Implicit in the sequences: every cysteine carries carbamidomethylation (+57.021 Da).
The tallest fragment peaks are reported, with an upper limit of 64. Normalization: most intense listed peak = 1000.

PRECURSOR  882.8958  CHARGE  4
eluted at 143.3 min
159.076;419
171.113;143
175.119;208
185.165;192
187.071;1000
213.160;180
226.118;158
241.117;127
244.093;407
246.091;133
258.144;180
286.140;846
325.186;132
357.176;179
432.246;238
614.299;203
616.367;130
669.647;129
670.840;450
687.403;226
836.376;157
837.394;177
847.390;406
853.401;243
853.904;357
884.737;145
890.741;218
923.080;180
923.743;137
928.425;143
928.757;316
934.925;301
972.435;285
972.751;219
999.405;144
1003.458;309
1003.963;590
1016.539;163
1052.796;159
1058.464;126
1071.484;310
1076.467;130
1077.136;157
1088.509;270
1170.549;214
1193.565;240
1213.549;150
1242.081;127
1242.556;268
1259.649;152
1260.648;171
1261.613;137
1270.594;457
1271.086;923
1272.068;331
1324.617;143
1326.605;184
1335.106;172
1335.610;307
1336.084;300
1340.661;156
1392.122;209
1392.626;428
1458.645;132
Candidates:
* DAVAGSNMNEGGSYGIHYSYDLGGGASFEAGYRR (90%)
Mods: none
Molecular formula: C151H218N44O53S
Error: +3.0 ppm
Intensity explained: 64%
Bonds covered: 16 of 33
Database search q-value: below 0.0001
Order not shown by the fragments: D1-A2, G5-M8, S13-Y14, G15-I16, S19-D21, G24-R33
What each peak is:
- y1, 175.119
- y11, 1170.549
- y12 2+, 614.299
- y13, 1340.661
- y13 2+, 670.840
- y16 2+, 853.401
- y17 2+, 934.925
- y18 2+, 1003.458
- y20 2+, 1088.509
- y22 2+, 1213.549
- y23 2+, 1242.081
- y24 2+, 1270.594
- y24 3+, 847.390
- y25 2+, 1335.106
- y26 2+, 1392.122
- y26 3+, 928.425
- y32 4+, 836.376
- b2, 187.071
- b3, 286.140
- b4, 357.176
- y25-NH3 2+, 1326.605
- a2, 159.076
- a3, 258.144
- int. AV, 171.113
- int. NE, 244.093
- int. NM, 246.091
- y16 2+ M+1, 853.904
- y26 3+ M+1, 928.757
- y18 2+ M+1, 1003.963
- y24 2+ M+1, 1271.086
- y25 2+ M+1, 1335.610
- y26 2+ M+1, 1392.626
Probable co-eluting peptide: LVEAGIGSFAALAALSDEQIAAIDAVK [z=3] - b2 213.160, y4 432.246, y6 616.367, y7 687.403, b11 1016.539, y12 1259.649

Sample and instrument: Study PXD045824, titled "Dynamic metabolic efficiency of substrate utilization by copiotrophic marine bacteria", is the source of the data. Species in the dataset: Alteromonas macleodii and Ruegeria pomeroyi DSS-3. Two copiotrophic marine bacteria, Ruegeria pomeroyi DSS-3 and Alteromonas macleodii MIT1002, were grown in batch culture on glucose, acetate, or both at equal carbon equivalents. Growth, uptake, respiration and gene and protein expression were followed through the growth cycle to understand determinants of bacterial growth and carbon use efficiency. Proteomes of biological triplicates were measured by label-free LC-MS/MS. Sample details: strain: DSS-3; material: cells; medium: acetate. Protein digestion was performed with trypsin. The peptides were measured on Orbitrap Fusion.